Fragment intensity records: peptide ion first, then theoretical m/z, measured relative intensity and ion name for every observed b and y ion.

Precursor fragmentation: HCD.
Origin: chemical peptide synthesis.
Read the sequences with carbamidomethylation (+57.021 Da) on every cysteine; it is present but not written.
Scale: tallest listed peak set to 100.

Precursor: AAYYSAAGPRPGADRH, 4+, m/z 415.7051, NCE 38
(596.302,100.0) = y12²⁺
(517.268,95.0) = y10²⁺
(156.077,91.0) = y1
(481.749,70.0) = y9²⁺
(652.316,66.0) = y6
(552.786,59.0) = y11²⁺
(143.081,54.0) = b2
(312.178,46.0) = y2
(677.834,25.0) = y13²⁺
(453.239,24.0) = y8²⁺
(404.712,19.0) = y7²⁺
(306.145,16.0) = b3
(808.417,16.0) = y7
(498.242,9.0) = y4
(555.263,7.0) = y5
(326.662,6.0) = y6²⁺
(302.495,4.0) = y8³⁺
(321.502,4.0) = y9³⁺
(427.205,4.0) = y3
(452.225,3.0) = y13³⁺
(156.593,1.0) = y2²⁺

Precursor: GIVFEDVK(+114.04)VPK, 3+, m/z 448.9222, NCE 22
(587.827,100.0) = y9²⁺
(538.293,70.0) = y8²⁺
(928.510,41.0) = y7
(244.166,34.0) = y2
(171.113,33.0) = b2
(799.467,27.0) = y6
(585.372,25.0) = y4
(343.234,14.0) = y3
(270.181,10.0) = b3
(464.759,7.0) = y7²⁺
(684.440,7.0) = y5
(1075.578,6.0) = y8
(661.319,4.0) = b6
(293.190,3.0) = y4²⁺
(342.724,3.0) = y5²⁺
(400.237,2.0) = y6²⁺
(1002.525,2.0) = b8
(417.250,1.0) = b4
(760.388,1.0) = b7

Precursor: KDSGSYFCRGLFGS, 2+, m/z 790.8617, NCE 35
(1337.594,100.0) = y12
(943.445,71.7) = y8
(244.129,58.5) = b2
(1452.621,52.9) = y13
(1106.509,51.0) = y9
(1250.562,49.1) = y11
(796.377,45.3) = y7
(1193.541,35.9) = y10
(331.161,20.8) = b3
(310.140,15.1) = y3
(709.830,15.1) = b12²⁺
(579.753,11.3) = b10²⁺
(638.278,9.4) = b6
(163.071,7.6) = y2
(388.183,7.6) = b4
(475.215,7.6) = b5
(738.340,7.6) = b13²⁺
(106.050,5.7) = y1
(551.243,5.7) = b9²⁺
(785.346,5.7) = b7
(1158.500,5.7) = b10
(1271.584,5.7) = b11
(945.377,3.8) = b8
(1101.478,1.9) = b9

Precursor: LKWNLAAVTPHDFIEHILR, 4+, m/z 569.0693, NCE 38
(590.317,100.0) = y9²⁺
(638.844,80.0) = y10²⁺
(1042.568,76.0) = y8
(927.541,60.0) = y7
(538.346,54.0) = y4
(667.389,45.0) = y5
(1276.680,44.0) = y10
(175.119,31.0) = y1
(401.287,31.0) = y3
(780.473,29.0) = y6
(242.186,26.0) = b2
(288.203,22.0) = y2
(1179.627,20.0) = y9
(269.677,17.0) = y4²⁺
(426.231,16.0) = y10³⁺
(797.467,14.0) = b7
(428.266,13.0) = b3
(393.880,12.0) = y9³⁺
(689.367,12.0) = y11²⁺
(542.309,10.0) = b4
(774.420,10.0) = y13²⁺
(809.939,9.0) = y14²⁺
(521.788,8.0) = y8²⁺
(655.393,8.0) = b5
(726.430,7.0) = b6
(1377.727,7.0) = y11
(896.535,4.0) = b8
(390.740,2.0) = y6²⁺
(464.274,2.0) = y7²⁺
(673.864,2.0) = b12²⁺
(866.481,2.0) = y15²⁺
(459.914,1.0) = y11³⁺

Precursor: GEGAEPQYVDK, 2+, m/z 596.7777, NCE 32
(749.383,100.0) = y6
(1006.484,31.0) = y9
(187.071,30.0) = b2
(244.093,27.0) = b3
(524.271,19.0) = y4
(262.140,17.0) = y2
(878.425,16.0) = y7
(375.195,12.0) = y6²⁺
(315.130,8.0) = b4
(361.208,8.0) = y3
(949.463,6.0) = y8
(147.113,5.0) = y1
(652.330,4.0) = y5
(444.173,2.0) = b5
(931.416,2.0) = b9